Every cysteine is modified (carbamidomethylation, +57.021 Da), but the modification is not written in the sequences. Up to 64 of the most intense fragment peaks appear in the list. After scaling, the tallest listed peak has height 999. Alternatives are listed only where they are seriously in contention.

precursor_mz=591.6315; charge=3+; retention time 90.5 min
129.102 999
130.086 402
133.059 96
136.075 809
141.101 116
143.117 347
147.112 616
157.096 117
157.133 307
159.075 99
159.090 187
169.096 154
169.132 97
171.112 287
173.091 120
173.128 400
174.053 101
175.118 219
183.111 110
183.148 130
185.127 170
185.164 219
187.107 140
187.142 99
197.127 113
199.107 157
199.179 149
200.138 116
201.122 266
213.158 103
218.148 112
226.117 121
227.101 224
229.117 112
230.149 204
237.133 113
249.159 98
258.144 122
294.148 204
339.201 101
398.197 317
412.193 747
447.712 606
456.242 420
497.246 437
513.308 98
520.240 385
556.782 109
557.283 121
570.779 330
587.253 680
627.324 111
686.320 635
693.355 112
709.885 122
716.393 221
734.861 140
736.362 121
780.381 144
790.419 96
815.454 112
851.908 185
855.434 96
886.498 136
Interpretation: ERWDVHAVFLPEM(ox)K (confidence 0.99)
Modified residues: oxidation on M13 | Elemental formula: C81H121N21O22S | Precursor error: +0.6 ppm | Explained intensity: 49% | Cleavages seen: 9 of 13 | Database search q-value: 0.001
Labelled peaks:
129.102 999 y1-H2O
130.086 402 y1-NH3
133.059 96 n/a
136.075 809 n/a
141.101 116 n/a
143.117 347 n/a
147.112 616 y1
157.096 117 n/a
157.133 307 n/a
159.075 99 n/a
159.090 187 W immonium
169.096 154 n/a
169.132 97 n/a
171.112 287 n/a
173.091 120 n/a
173.128 400 n/a
174.053 101 n/a
175.118 219 n/a
183.111 110 n/a
183.148 130 n/a
185.127 170 n/a
185.164 219 n/a
187.107 140 n/a
187.142 99 n/a
197.127 113 n/a
199.107 157 n/a
199.179 149 n/a
200.138 116 n/a
201.122 266 n/a
213.158 103 n/a
218.148 112 n/a
226.117 121 n/a
227.101 224 n/a
229.117 112 n/a
230.149 204 y2-CH4SO
237.133 113 n/a
249.159 98 n/a
258.144 122 n/a
294.148 204 y2
339.201 101 n/a
398.197 317 n/a
412.193 747 b6^2
447.712 606 b7^2
456.242 420 y4-CH4SO
497.246 437 b8^2
513.308 98 n/a
520.240 385 y4
556.782 109 n/a
557.283 121 int RWDV
570.779 330 b9^2
587.253 680 b4
627.324 111 b10^2
686.320 635 b5
693.355 112 n/a
709.885 122 n/a
716.393 221 y6-CH4SO
734.861 140 n/a
736.362 121 n/a
780.381 144 n/a
790.419 96 n/a
815.454 112 n/a
851.908 185 n/a
855.434 96 n/a
886.498 136 y8-CH4SO

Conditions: Sample conditions: organism: Homo sapiens; material: dental calculus (archaeological). Proteins were cut into peptides with trypsin. Instrument used: Q Exactive Plus. Fragmentation used: HCD.